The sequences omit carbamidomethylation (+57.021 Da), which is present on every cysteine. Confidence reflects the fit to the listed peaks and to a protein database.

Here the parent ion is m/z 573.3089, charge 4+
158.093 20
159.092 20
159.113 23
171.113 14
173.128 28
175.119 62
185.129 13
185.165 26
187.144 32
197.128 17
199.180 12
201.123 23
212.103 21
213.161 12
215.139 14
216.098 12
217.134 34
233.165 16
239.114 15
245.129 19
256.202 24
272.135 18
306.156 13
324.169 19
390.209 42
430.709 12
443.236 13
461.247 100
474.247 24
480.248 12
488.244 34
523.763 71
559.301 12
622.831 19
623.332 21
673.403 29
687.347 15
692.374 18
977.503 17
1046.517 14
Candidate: VSHWLNTHAVVEPFVIATNR, probability 99%
PTMs: none | Formula: C105H160N30O28 | Calculated monoisotopic mass: 2289.2018 Da | Error: +2.0 ppm | Intensity explained: 71% | Measured neutral mass: 2289.206 Da | Residues whose order the peaks leave open: V1-H3, W4-L5, N6-H8, P13-F14, V15-I16, T18-N19
Interpreted peaks:
158.093 20 y1-NH3
159.092 20 imm(W)
159.113 23 a2
171.113 14 int(AV)
173.128 28 unassigned
175.119 62 y1
185.129 13 int(IA)
185.165 26 int(VI-CO)
187.144 32 unassigned
197.128 17 unassigned
199.180 12 unassigned
201.123 23 unassigned
212.103 21 unassigned
213.161 12 int(VI)
215.139 14 unassigned
216.098 12 int(NT)
217.134 34 int(PF-CO)
233.165 16 unassigned
239.114 15 int(TH)
245.129 19 int(PF)
256.202 24 unassigned
272.135 18 y2-NH3
306.156 13 b3-H2O
324.169 19 b3
390.209 42 y3
430.709 12 unassigned
443.236 13 y4-H2O
461.247 100 y4
474.247 24 unassigned
480.248 12 unassigned
488.244 34 b8²⁺
523.763 71 b9²⁺
559.301 12 unassigned
622.831 19 b11²⁺
623.332 21 b5
673.403 29 y6
687.347 15 b12²⁺
692.374 18 unassigned
977.503 17 unassigned
1046.517 14 b9

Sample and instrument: Protein cleavage by trypsin. The spectra were recorded with HCD fragmentation.